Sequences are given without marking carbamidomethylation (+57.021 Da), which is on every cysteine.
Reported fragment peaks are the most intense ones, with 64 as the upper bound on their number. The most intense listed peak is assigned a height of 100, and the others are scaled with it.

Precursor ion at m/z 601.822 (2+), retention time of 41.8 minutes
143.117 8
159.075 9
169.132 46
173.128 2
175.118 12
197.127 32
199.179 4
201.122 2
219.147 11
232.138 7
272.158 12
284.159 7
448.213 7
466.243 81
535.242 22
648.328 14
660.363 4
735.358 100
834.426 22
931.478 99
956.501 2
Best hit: TGLPVSLSSEGR (prob. 99%)
Calculated mass: 1201.6303 Da | Matched intensity: 94% | Backbone bonds with an ion: 9 of 11 | Measured neutral mass: 1201.629 Da
Matched peaks:
  735.358 y7
  931.478 y9
  466.243 y9²⁺
  169.132 internal-PV-CO
  197.127 internal-PV
  834.426 y8
  535.242 y5
  648.328 y6
  272.158 b3
  175.118 y1
  159.075 b2
  232.138 y2
  284.159 internal-PVS
  448.213 y4
  201.122 internal-SL
  173.128 internal-SL-CO

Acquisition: Recorded for this sample: organism: Homo sapiens; material: dental calculus (archaeological); extract: SP3 protein extraction, trypsin digest. Proteins were proteolysed with trypsin. Mass spectrometer used: Q Exactive.